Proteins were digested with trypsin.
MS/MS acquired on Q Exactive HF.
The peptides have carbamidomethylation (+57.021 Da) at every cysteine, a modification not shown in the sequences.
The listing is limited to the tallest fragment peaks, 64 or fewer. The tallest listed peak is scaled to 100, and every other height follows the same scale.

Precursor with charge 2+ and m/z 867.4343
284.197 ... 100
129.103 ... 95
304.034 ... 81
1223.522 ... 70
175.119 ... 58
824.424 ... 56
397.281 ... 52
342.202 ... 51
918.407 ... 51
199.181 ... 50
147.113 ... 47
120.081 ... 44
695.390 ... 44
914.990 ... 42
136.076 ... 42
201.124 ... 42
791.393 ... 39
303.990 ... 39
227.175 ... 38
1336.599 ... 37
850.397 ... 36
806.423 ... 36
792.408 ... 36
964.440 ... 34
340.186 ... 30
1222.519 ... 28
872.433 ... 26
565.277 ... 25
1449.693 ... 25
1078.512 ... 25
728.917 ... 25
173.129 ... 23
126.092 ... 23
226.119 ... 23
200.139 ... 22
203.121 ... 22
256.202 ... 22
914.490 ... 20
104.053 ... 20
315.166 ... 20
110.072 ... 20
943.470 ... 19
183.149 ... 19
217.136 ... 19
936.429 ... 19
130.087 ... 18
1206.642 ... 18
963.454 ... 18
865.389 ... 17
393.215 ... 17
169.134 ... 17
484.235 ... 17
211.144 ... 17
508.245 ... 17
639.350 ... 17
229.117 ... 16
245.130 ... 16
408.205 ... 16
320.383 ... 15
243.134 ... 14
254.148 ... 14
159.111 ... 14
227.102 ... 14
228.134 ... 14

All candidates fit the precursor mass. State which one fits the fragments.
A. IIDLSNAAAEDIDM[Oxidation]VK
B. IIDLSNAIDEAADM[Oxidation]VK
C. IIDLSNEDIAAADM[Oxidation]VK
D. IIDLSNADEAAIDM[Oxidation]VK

The answer is IIDLSNAAAEDIDM[Oxidation]VK, option A.

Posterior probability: 0.99
Assigned peaks: y1 at 147.113, y3 at 393.215, y4 at 508.245, y7 at 865.389, y8 at 936.429, y10 at 1078.512, b2 at 227.175, b3 at 342.202, y1-H2O at 129.103, y1-NH3 at 130.087, y8-CH4SO at 872.433, y8-H2O at 918.407, y9-CH4SO at 943.470, a2 at 199.181, Imm-M at 104.053